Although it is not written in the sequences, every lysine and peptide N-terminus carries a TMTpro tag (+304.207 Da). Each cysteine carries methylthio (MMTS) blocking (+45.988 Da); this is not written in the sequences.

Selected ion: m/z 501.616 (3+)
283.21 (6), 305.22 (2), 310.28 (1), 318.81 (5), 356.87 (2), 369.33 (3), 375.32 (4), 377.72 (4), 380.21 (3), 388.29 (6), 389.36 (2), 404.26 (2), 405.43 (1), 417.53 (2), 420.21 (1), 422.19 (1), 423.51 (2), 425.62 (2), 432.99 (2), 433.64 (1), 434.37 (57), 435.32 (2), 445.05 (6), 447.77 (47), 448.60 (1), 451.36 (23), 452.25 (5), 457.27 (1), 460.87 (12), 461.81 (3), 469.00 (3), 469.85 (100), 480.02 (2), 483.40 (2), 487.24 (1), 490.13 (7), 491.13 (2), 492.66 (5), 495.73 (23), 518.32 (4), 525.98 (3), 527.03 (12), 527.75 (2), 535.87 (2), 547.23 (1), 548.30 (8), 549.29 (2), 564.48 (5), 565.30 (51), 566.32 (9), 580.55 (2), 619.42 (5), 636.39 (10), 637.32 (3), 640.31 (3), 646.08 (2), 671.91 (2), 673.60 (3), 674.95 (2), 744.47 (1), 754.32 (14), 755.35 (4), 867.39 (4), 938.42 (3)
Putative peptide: CSVNLANK
Match probability: 0.98
Also possible: none
Monoisotopic mass: 1501.8242 Da
Share of listed intensity explained: 71%
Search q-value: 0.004
Measured neutral mass: 1501.826 Da
Residues whose order the peaks leave open: C1-V3
Assigned peaks:
451.36 → y1+
565.30 → y2+
283.21 → y2++
636.39 → y3+
318.81 → y3++
375.32 → y4++
640.31 → b3+
754.32 → b4+
377.72 → b4++
867.39 → b5+
434.37 → b5++
938.42 → b6+
469.85 → b6++
527.03 → b7++
548.30 → y2-NH3+
460.87 → b6-H2O++
495.73 → precursor-H2O+++
452.25 → y1+ M+1
549.29 → y2-NH3+ M+1
566.32 → y2+ M+1
637.32 → y3+ M+1
755.35 → b4+ M+1

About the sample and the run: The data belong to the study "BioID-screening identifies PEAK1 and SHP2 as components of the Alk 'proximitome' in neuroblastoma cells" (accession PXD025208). Material from Homo sapiens was analysed. Conditions of this sample: strain: neuroblastoma cell line expressing inducible ALK-BirA*; material: cells; extract: streptavidin pull-down of biotinylated proteins. Digest: trypsin. Instrument and fragmentation method: Orbitrap Fusion Lumos, CID. The fragment scans are low resolution (about ±0.5 m/z).